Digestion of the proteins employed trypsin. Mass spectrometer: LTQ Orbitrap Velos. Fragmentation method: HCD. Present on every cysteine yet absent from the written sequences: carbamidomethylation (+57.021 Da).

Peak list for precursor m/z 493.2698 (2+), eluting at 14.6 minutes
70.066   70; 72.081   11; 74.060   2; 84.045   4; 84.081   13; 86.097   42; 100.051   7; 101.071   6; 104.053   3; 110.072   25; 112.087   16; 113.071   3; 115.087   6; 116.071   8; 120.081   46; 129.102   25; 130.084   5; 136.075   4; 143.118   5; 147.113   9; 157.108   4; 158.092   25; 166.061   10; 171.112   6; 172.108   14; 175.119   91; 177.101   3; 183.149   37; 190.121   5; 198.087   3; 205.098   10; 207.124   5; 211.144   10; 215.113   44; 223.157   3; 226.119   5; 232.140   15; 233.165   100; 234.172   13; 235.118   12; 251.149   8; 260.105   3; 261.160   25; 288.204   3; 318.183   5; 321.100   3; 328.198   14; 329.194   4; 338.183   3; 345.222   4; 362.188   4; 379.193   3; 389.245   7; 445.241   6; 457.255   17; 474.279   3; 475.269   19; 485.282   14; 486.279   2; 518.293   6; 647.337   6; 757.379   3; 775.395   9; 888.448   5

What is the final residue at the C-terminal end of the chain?
It is arginine (R).

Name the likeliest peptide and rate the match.
PLQEETLR, 99%

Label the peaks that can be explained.
mz,ion
70.066,immonium P
74.060,immonium T
84.045,immonium E-H2O
86.097,immonium L/I
101.071,immonium Q
112.087,immonium R-NH3
157.108,y1-H2O
158.092,y1-NH3
175.119,y1
183.149,a2
211.144,b2
288.204,y2
379.193,y6-H2O++
518.293,y4
647.337,y5
757.379,y6-H2O
775.395,y6